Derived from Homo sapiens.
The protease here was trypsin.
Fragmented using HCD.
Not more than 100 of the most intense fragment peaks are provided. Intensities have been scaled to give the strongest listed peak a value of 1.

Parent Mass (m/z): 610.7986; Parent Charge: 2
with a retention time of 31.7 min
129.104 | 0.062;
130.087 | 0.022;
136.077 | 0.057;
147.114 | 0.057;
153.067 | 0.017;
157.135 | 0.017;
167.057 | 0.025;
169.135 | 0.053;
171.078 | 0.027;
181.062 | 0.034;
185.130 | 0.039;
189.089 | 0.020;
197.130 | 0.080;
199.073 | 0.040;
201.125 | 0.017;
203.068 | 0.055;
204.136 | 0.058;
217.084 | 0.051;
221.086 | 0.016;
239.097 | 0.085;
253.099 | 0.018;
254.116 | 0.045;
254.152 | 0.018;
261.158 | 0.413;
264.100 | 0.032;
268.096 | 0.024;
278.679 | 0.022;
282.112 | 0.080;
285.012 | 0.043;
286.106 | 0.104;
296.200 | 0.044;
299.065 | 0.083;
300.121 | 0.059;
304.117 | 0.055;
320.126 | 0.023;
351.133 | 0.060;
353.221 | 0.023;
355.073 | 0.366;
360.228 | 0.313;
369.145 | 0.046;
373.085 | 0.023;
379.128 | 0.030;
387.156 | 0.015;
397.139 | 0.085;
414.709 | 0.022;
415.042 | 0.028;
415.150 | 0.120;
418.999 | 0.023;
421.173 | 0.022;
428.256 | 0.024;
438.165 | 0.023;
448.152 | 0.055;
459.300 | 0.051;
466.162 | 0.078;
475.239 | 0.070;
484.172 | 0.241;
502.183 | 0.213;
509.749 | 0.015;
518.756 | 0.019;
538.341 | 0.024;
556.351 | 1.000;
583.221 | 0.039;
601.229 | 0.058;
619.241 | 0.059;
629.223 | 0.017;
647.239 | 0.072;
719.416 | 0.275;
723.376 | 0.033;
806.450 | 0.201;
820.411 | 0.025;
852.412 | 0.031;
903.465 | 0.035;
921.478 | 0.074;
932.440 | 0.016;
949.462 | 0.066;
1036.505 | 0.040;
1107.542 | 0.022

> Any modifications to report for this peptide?
Yes. Reportable: cyclisation to pyroglutamate on the N-terminus.

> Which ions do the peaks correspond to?
| m/z | ion |
|---|---|
| 147.114 | y1 +K |
| 204.136 | y2 +G |
| 261.158 | y3 +G |
| 360.228 | y4 +V |
| 459.300 | y5 +V |
| 556.351 | y6 +P |
| 278.679 | y6^2 |
| 719.416 | y7 +Y |
| 806.450 | y8 +S |
| 921.478 | y9 +D |
| 199.073 | b2 +(pyro)-QS |
| 300.121 | b3 +T |
| 415.150 | b4 +D |
| 502.183 | b5 +S |
| 129.104 | y1-18 |
| 130.087 | y1-17 |
| 903.465 | y9-18 |
| 181.062 | b2-18 |
| 282.112 | b3-18 |
| 397.139 | b4-18 |
| 484.172 | b5-18 |
| 647.239 | b6-18 |
| 171.078 | a2 |
| 387.156 | a4 |
| 169.135 | internal PV-28 |
| 189.089 | internal ST |
| 197.130 | internal PV |
| 203.068 | internal DS |
| 217.084 | internal TD |
| 286.106 | internal STD-18 |
| 296.200 | internal PVV |
| 304.117 | internal STD |
| 353.221 | internal PVVG |
| 136.077 | Imm-Y |

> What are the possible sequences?
(pyro)-QSTDSYPVVGGK
Assignment confidence: firm, 99%

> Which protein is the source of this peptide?
Nuclear factor of activated T-cells, cytoplasmic 1 (NFATC1, O95644), residues 601 to 612.